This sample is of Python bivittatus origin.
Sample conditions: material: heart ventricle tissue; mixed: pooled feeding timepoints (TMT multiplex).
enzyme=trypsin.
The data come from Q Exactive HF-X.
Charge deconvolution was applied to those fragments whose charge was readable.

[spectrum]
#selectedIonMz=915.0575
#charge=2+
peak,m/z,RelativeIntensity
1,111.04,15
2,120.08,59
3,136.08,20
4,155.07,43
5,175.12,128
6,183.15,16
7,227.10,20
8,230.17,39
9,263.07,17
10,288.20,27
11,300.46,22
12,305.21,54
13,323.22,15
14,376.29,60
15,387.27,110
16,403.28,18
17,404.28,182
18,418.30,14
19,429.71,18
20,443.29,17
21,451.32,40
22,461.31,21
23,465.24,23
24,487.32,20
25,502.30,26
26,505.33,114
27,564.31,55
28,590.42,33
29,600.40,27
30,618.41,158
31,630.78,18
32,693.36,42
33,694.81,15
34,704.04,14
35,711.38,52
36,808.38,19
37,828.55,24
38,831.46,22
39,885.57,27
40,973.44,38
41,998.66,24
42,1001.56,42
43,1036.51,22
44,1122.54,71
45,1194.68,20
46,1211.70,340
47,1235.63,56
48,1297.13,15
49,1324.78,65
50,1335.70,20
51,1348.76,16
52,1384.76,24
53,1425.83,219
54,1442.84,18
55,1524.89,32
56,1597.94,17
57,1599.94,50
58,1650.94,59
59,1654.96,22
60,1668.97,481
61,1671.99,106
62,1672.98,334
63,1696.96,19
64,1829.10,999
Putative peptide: [TMTpro]-VTLPLGLSLEDVLR
Posterior probability: 0.99
Formula: C77[13C]7H146N18[15N]2O24; Precursor mass error: +0.6 ppm; Matched intensity: 58%; Backbone bonds with an ion: 10 of 13; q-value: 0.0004
Fragment ions: precursor 1829.10, y11 1211.70, y13 1425.83, b1 404.28, b3 618.41, y1 175.12, b2 505.33, y3 387.27, y12 1324.78, a1 376.29, intact tag 305.21, y9 1001.56, a3 590.42, y2 288.20, b6 885.57, b3-H2O 600.40, y4 502.30, b7 998.66, b5 828.55, y7 831.46, y11-NH3 1194.68, b2-H2O 487.32, b11 1442.84